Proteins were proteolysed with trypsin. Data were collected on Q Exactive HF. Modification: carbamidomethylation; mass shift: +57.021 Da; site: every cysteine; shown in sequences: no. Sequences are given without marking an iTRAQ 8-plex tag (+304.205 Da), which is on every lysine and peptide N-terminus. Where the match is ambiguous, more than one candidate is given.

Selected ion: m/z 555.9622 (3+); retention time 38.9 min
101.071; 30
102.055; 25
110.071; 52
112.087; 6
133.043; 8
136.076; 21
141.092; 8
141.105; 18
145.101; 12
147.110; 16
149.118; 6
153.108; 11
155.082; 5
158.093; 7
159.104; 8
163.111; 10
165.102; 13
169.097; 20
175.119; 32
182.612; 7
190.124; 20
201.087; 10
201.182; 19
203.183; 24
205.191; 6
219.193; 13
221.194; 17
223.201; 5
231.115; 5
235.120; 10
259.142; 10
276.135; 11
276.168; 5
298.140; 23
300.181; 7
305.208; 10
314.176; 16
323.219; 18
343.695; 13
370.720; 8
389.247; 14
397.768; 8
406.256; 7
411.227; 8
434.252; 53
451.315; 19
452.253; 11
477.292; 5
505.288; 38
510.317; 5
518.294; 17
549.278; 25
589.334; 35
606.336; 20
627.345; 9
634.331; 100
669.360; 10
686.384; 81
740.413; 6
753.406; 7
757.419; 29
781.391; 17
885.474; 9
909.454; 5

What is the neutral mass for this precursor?
Mass (neutral) 1664.865 Da, computed as (m/z − 1.00728) × 3.

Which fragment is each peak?
immonium Q 101.071 | immonium E 102.055 | immonium R-NH3 112.087 | y1-NH3 158.093 | internal-AP 169.097 | y1 175.119 | internal-AE 201.087 | y2-NH3 259.142 | internal-FQ 276.135 | y2 276.168 | internal-PAE 298.140 | y6++ 343.695 | y3 389.247 | a1 406.256 | b1 434.252 | a2 477.292 | b2 505.288 | y4 518.294 | y5 589.334 | a3 606.336 | b3 634.331 | y6-NH3 669.360 | y6 686.384 | a4 753.406 | y7 757.419 | b4 781.391 | y8 885.474 | b5 909.454

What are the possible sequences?
EAEFQAPAELTR
Confidence: 0.99

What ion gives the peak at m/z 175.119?
At m/z 175.119: y1, corresponding to the last residue (R), charge 1+.